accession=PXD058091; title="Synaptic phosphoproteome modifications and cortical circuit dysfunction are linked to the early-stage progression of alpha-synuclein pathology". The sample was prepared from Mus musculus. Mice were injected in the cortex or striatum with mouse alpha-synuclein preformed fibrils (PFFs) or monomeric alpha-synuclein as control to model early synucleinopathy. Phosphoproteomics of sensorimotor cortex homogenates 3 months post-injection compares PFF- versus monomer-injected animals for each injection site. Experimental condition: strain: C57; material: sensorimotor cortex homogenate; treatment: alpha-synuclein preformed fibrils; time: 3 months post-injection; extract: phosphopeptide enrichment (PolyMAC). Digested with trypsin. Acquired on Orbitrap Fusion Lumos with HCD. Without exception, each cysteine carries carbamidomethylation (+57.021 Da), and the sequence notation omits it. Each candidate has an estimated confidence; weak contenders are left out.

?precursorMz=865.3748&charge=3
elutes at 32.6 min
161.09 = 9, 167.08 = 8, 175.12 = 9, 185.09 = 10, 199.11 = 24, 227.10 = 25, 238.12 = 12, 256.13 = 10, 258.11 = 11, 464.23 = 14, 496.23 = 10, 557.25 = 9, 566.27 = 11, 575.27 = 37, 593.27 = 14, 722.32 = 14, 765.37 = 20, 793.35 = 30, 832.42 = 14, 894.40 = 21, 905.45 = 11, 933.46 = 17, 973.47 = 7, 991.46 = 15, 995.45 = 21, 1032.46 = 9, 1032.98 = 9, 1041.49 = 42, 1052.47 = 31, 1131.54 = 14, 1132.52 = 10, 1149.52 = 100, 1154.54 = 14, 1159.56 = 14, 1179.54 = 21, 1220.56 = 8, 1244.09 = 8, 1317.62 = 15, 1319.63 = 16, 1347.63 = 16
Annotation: 175.12 [y1]; 464.23 [y4]; 593.27 [y5]; 722.32 [y6]; 793.35 [y7]; 894.40 [y8]; 995.45 [y9]; 1052.47 [y10]; 1149.52 [y11]; 575.27 [y11++]; 1220.56 [y12]; 1317.62 [y13]; 566.27 [y11-H2O++]; 1041.49 [y20-H3PO4++]; 1154.54 [y22-H3PO4++]; 1179.54 [b11-H3PO4]; 1347.63 [b13-H3PO4]; 161.09 [a2]; 167.08 [internal SP-H2O]; 185.09 [internal SP]; 199.11 [internal PE-CO]; 227.10 [internal PE]; 238.12 [internal PGT-H2O]; 256.13 [internal PGT]; 557.25 [internal PGTTAE]
Putative peptide: TSPEPQRENAS(ph)PAPGTTAEEAMSR (strong)
Elemental formula: C101H165N32O44PS
Backbone bonds with an ion: 11 of 23
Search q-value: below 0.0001
Protein: Large proline-rich protein BAG6 (Bag6, Q9Z1R2)
Residues: 985-1008
Order taken from the database: T1-S11, A21-S23